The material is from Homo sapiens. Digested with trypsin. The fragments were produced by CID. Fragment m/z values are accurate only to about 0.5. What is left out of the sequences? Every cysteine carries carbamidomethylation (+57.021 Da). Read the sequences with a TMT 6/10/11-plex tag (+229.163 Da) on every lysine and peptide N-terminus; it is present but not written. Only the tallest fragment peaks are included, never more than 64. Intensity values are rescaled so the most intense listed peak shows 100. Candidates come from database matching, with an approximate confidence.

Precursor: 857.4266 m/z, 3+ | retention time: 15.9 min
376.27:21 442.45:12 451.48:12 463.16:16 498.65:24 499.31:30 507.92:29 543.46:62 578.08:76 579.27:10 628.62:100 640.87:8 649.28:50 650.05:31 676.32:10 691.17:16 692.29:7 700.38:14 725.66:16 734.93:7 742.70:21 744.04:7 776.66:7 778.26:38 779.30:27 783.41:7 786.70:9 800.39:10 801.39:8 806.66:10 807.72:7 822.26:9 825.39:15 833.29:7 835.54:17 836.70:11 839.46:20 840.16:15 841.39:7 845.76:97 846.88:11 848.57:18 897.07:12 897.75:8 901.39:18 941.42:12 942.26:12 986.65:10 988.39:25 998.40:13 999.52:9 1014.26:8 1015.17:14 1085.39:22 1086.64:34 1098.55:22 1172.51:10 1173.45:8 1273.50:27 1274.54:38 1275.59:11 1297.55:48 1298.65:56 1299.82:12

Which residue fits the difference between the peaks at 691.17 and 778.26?
Measured gap 87.09 versus residue mass 87.03: a match to serine (S).

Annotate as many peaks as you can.
376.27: y1
463.16: y2
578.08: y3
691.17: y4
778.26: y5
941.42: y6
998.40: y7
1297.55: y10
649.28: y10(2+)
835.54: y14(2+)
800.39: b5
901.39: b6
1014.26: b7
1172.51: b9
1273.50: b10
786.70: b13(2+)
897.07: b15(2+)
543.46: y8(2+) or b8(2+)
1085.39: y8 or b8
579.27: y3 13C
692.29: y4 13C
999.52: y7 13C
1173.45: b9 13C

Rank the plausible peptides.
CSPPETLASTPDSGYSIDSK
Assignment confidence: 0.99

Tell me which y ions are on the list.
y1, y2, y3, y4, y5, y6, y7, y10 and y14.